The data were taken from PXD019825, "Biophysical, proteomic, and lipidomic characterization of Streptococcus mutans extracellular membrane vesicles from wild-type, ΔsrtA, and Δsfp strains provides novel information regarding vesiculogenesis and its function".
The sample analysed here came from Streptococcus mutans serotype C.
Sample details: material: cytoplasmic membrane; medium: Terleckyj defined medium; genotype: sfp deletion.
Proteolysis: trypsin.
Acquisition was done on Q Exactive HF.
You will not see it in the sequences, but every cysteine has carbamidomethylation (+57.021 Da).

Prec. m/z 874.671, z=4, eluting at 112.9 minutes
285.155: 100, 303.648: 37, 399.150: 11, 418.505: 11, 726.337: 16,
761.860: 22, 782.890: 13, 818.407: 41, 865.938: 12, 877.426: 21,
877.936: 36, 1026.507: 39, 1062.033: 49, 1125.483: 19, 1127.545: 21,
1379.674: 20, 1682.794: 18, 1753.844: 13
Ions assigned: 1753.844 y15 | 877.426 y15 2+ | 1026.507 y18 2+ | 1062.033 y19 2+ | 1127.545 y20 2+ | 285.155 b3 | 1682.794 y32-NH3 2+ | 877.936 y15 2+ M+1
Candidate: NAVVDGDVDNGSVMAGQIAGFVTKEETCEEILK
Posterior probability: 0.60
Measured neutral mass: 3494.655 Da